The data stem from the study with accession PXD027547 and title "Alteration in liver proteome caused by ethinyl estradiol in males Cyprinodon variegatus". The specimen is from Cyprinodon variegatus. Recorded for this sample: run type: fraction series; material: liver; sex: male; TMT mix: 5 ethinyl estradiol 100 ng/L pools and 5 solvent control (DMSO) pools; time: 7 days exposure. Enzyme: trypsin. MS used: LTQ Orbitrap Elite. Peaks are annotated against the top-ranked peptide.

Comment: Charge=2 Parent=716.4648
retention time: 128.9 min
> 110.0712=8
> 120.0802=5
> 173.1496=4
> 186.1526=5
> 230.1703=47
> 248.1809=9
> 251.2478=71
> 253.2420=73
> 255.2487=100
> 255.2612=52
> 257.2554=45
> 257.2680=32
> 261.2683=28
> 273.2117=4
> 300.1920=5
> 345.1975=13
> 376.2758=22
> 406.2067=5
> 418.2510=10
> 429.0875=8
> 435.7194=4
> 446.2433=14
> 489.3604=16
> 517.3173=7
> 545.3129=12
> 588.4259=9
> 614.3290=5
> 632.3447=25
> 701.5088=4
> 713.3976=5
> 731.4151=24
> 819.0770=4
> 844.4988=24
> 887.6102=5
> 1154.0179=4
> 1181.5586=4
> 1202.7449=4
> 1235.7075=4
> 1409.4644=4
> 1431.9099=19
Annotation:
cleaved tag: 230.1703
b4: 632.3447
b5: 731.4151
b6: 844.4988
y1: 376.2758
prec: 1431.9099
y2: 489.3604
b2: 446.2433
b1: 345.1975
b3: 545.3129
a2: 418.2510
y3: 588.4259
a3: 517.3173
b5-H2O: 713.3976
y6: 887.6102
int(SVL): 300.1920
b4-H2O: 614.3290
y4: 701.5088
Potential peptides:
1. (tmt)-DTVSVLVLK(tmt) (confidence 99%)
Modified residues: a TMT 6/10/11-plex tag on the N-terminus and a TMT 6/10/11-plex tag on K9
Formula: C60[13C]8H120N12[15N]2O18
Calculated monoisotopic mass: 1430.9114 Da
Precursor mass error: +2.5 ppm
Backbone bonds with an ion: 8 of 8
Order taken from the database: none